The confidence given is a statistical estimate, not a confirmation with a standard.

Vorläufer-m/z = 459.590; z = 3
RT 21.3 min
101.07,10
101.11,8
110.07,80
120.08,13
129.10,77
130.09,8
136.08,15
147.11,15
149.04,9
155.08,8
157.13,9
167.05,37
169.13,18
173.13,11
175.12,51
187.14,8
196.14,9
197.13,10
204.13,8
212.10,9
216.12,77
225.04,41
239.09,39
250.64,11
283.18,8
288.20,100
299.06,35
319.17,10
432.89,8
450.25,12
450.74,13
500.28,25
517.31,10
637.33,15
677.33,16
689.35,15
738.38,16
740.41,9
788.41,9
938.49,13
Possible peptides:
* KGGPVTVTHPDIR (90%)
Modifications: none
Theoretical neutral mass: 1375.7572 Da
Matched intensity: 36%
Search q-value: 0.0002
Source protein: Putative polysaccharide biosynthesis protein EpsC (epsC, A0A0K2GFY8)
Species: Nitrospira moscoviensis
Order not shown by the fragments: K1-V7, P10-D11
Annotated peaks: 175.12 y1 | 288.20 y2 | 500.28 y4 | 250.64 y4(2+) | 637.33 y5 | 319.17 y5(2+) | 738.38 y6 | 101.11 a1 | 212.10 int GGP | 110.07 imm. H

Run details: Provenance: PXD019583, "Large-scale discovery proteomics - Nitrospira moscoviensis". The sample material stems from Nitrospira moscoviensis. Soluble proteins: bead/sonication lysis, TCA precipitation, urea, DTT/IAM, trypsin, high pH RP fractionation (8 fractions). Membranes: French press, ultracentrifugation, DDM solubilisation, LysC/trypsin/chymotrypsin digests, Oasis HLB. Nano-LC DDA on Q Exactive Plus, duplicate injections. Sample conditions: run type: fraction series; strain: M-1; genome: NZ_CP011801.1; material: cells; medium: NOB mineral salts medium with nitrite; setting: membrane bioreactor, steady state; extract: soluble protein fraction, high pH reversed-phase fractionated; fraction: high pH fraction 3. Protease for the digest: trypsin.